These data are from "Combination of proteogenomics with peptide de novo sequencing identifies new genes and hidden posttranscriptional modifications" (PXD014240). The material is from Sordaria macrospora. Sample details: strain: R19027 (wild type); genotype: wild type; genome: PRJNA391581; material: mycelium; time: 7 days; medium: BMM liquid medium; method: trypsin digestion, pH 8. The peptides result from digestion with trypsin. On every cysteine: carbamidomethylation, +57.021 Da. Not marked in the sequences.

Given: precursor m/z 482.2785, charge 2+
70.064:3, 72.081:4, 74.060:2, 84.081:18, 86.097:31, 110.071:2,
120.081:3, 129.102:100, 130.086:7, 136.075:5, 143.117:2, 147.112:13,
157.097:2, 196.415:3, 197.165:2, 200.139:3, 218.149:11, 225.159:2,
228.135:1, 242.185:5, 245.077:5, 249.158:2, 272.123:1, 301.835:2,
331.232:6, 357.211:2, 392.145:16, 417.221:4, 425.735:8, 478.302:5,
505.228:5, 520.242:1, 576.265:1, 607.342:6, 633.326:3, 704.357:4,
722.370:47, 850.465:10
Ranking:
1. LKDEFLAK (prob. 99%)
Calculated monoisotopic mass: 962.5437 Da
Error: -1.3 ppm
Protein's organism: Sordaria macrospora
Observed mass: 962.542 Da
Order not shown by the fragments: none
Peak assignments:
- imm(K-17), 84.081
- imm(L/I), 86.097
- imm(F), 120.081
- y1-18, 129.102
- y1-17, 130.086
- y1, 147.112
- y2-18, 200.139
- y2, 218.149
- b2-17, 225.159
- b2, 242.185
- int DE, 245.077
- y3, 331.232
- b3, 357.211
- int DEF, 392.145
- y7-17^2, 417.221
- y7^2, 425.735
- y4, 478.302
- int DEFL, 505.228
- int KDEF, 520.242
- y5, 607.342
- b5, 633.326
- y6-18, 704.357
- y6, 722.370
- y7, 850.465